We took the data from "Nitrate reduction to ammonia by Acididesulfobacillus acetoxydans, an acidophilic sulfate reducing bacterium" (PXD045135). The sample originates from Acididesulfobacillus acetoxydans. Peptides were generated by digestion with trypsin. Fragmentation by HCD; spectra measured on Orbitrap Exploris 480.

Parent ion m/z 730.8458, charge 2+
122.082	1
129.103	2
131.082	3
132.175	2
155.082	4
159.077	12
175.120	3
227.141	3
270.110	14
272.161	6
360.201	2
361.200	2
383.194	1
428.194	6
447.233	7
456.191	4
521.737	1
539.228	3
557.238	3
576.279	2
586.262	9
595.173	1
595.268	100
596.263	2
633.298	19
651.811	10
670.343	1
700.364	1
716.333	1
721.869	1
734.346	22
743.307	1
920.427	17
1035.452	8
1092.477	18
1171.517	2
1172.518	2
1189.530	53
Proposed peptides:
  SALPGDWTGESGQR 99%
Calculated monoisotopic mass: 1459.6692 Da
Error: +5.4 ppm
Matched intensity: 92%
Measured neutral mass: 1459.677 Da
Stretches of unproven order: S1-A2, G12-Q13
Marked peaks:
122.082	1 <?>
129.103	2 <?>
131.082	3 <a(2)>
132.175	2 <?>
155.082	4 <PG internal>
159.077	12 <b(2)>
175.120	3 <y(1)>
227.141	3 <?>
270.110	14 <PGD internal>
272.161	6 <b(3)>
360.201	2 <y(3)>
361.200	2 <?>
383.194	1 <LPGD internal>
428.194	6 <?>
447.233	7 <y(4)>
456.191	4 <PGDW internal>
521.737	1 <?>
539.228	3 <?>
557.238	3 <PGDWT internal>
576.279	2 <y(5)>
586.262	9 <y(11)-H2O 2+>
595.173	1 <?>
595.268	100 <y(11) 2+>
596.263	2 <?>
633.298	19 <y(6)>
651.811	10 <y(12) 2+>
670.343	1 <?>
700.364	1 <?>
716.333	1 <y(7)-H2O>
721.869	1 <?>
734.346	22 <y(7)>
743.307	1 <?>
920.427	17 <y(8)>
1035.452	8 <y(9)>
1092.477	18 <y(10)>
1171.517	2 <y(11)-H2O>
1172.518	2 <y(11)-H2O 13C>
1189.530	53 <y(11)>